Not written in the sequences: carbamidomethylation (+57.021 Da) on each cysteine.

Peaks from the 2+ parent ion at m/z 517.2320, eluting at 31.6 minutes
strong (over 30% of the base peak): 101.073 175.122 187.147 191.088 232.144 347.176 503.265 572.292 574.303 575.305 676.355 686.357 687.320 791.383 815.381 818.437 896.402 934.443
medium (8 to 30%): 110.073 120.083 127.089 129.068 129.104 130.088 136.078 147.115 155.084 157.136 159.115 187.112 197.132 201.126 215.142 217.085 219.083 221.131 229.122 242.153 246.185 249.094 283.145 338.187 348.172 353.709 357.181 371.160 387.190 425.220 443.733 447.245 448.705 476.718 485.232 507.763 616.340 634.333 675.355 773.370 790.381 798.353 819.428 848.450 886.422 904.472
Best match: M(ox)AQDFSYR (confident, 99%)
Modifications: oxidation on M1 | Chemical formula: C44H64N12O15S | Monoisotopic mass: 1032.4335 Da | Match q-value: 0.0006 | Protein: DNA gyrase subunit A (gyrA, A0A2X0Q2P5) | Location: 93-100 | Taxon: Brochothrix thermosphacta | Measured neutral mass: 1032.449 Da | Order not fixed by the main ion series: none
Marked peaks:
101.073 Imm-Q
120.083 Imm-F
136.078 Imm-Y
155.084 b2-CH4SO
175.122 y1
191.088 a2
219.083 b2
283.145 b3-CH4SO
338.187 y2
425.220 y3
485.232 p-CH4SO^2
572.292 y4
687.320 y5
798.353 y6-NH3
815.381 y6
886.422 y7
Likely co-fragmented peptide: GALDTAGVDGR (2+, m/z 516.27): b2 129.068, y2 232.144, b3 242.153, y3 347.176, b4 357.181, y5 503.265, y6 574.303, y7 675.355, y8 790.381

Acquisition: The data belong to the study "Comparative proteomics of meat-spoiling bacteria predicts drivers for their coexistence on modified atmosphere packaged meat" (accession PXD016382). The digesting enzyme was trypsin. Acquisition: HCD on Q Exactive HF-X.